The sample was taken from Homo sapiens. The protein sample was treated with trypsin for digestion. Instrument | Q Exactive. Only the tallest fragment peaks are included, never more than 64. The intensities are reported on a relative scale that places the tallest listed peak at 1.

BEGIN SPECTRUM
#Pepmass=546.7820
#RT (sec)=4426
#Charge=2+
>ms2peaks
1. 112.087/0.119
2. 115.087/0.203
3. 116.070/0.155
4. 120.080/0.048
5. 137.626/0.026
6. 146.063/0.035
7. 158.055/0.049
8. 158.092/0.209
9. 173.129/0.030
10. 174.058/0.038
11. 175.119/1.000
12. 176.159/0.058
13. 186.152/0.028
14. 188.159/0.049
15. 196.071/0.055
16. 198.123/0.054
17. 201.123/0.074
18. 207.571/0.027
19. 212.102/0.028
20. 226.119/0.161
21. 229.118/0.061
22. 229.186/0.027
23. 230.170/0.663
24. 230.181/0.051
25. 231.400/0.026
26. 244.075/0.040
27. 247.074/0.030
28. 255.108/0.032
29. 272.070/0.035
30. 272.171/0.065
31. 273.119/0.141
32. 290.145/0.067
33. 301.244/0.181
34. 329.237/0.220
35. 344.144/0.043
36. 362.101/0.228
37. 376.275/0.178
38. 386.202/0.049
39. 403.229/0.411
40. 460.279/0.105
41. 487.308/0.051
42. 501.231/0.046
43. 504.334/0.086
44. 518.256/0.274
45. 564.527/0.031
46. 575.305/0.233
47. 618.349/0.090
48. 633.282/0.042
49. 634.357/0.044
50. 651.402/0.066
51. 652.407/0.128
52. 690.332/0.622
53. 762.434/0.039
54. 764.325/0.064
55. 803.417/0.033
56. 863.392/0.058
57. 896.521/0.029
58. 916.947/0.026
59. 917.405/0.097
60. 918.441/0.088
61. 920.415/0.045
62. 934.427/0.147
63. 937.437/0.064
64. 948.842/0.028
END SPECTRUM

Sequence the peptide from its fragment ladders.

Precursor m/z 546.7820 at 2+ works out to 1091.549 Da neutral mass.

y ladder, read from the C-terminal end, beginning with water plus a proton (19.018):
y1 175.119: +156.101 = R
y2 290.145: +115.026 = D
y3 403.229: +113.084 = L/I
y4 518.256: +115.027 = D
y5 633.282: +115.026 = D
y6 764.325: +131.043 = M
What is left from the last y ion to MH+: 328.23 = V with the terminal +229.16

b series, read from the N-terminus, beginning at a proton (1.007):
b1 329.237: +328.230 = V with the terminal +229.16
b2 460.279: +131.042 = M
b3 575.305: +115.026 = D
b4 690.332: +115.027 = D
b5 803.417: +113.085 = L/I
b6 918.441: +115.024 = D
MH+ - H2O - last b ion: 156.11 = R

The assignment is (tmt)-VMDDLDR, and calculation gives its mass as 1091.548 Da. These steps cannot tell L from I.

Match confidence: 0.99
Fragment matches:
- 175.119: y1
- 230.170: cleaved tag
- 690.332: b4
- 403.229: y3
- 518.256: y4
- 575.305: b3
- 362.101: internal-MDD
- 329.237: b1
- 158.092: y1-NH3
- 301.244: a1
- 273.119: y2-NH3
- 112.087: imm. R-NH3
- 460.279: b2
- 918.441: b6
- 201.123: internal-DL-CO
- 290.145: y2
- 764.325: y6
- 229.118: internal-DL
- 386.202: y3-NH3
- 501.231: y4-NH3
- 344.144: internal-DDL
- 633.282: y5
- 803.417: b5
- 247.074: internal-MD